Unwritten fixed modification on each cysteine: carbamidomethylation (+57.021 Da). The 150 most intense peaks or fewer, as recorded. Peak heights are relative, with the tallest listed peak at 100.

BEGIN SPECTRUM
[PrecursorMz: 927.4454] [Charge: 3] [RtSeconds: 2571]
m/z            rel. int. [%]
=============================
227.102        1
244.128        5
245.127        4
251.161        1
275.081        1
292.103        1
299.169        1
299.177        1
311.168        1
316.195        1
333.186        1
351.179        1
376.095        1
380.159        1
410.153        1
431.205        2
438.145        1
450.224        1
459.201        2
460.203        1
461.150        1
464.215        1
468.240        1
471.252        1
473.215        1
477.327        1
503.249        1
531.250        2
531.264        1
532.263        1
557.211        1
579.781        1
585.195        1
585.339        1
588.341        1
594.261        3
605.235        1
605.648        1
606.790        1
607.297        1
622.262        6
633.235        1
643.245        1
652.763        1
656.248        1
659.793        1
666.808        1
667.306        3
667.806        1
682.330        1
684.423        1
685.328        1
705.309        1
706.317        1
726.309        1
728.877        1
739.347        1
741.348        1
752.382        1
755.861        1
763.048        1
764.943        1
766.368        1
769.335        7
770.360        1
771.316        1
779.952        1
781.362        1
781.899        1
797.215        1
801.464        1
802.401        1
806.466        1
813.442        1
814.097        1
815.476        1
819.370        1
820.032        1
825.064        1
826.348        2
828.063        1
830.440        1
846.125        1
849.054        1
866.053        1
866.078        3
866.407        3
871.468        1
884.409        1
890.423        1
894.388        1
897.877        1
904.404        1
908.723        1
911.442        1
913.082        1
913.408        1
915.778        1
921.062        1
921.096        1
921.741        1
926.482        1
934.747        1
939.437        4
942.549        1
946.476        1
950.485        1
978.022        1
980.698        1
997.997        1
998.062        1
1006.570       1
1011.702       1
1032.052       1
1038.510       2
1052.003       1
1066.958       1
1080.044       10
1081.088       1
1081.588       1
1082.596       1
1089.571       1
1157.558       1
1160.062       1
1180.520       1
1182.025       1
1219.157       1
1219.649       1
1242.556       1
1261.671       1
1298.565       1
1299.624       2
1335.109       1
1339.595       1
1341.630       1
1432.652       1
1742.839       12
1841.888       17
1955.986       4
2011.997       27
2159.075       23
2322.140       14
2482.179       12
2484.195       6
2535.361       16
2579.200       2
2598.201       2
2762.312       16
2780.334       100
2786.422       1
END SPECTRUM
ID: LANCYFGIVPNVVRDELDQNGDGSK - good, 90%
Calculated monoisotopic mass: 2779.3235 Da
Share of listed intensity explained: 65%
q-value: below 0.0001
Measured neutral mass: 2779.314 Da
Peak labels: [(275.081, "internal NC"), (299.169, "b3+"), (311.168, "internal VPN"), (431.205, "a4+"), (438.145, "internal NCY"), (459.201, "b4+"), (460.203, "b4+ M+1"), (605.235, "b5-NH3+"), (622.262, "b5+"), (667.306, "y12++"), (667.806, "y12++ M+1"), (705.309, "y7+"), (766.368, "y14++"), (769.335, "b6+"), (826.348, "b7+"), (828.063, "y22+++"), (866.078, "y23+++"), (866.407, "y23+++ M+1"), (911.442, "a8+"), (939.437, "b8+"), (997.997, "y19-NH3++"), (1038.510, "b9+"), (1080.044, "y20++"), (1432.652, "y13+"), (1742.839, "y16+"), (1841.888, "y17+"), (2011.997, "y19+"), (2159.075, "y20+"), (2322.140, "y21+"), (2482.179, "y22+"), (2579.200, "y23-NH3+"), (2780.334, "p+")]

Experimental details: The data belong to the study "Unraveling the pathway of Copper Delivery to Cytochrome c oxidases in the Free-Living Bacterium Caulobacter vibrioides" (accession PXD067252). Species of origin: Caulobacter vibrioides NA1000. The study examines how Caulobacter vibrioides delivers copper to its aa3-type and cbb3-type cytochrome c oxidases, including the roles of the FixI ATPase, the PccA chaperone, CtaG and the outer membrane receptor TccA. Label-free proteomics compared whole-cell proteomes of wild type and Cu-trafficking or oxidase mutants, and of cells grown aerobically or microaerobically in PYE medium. Digest: trypsin. Data acquired on timsTOF Pro.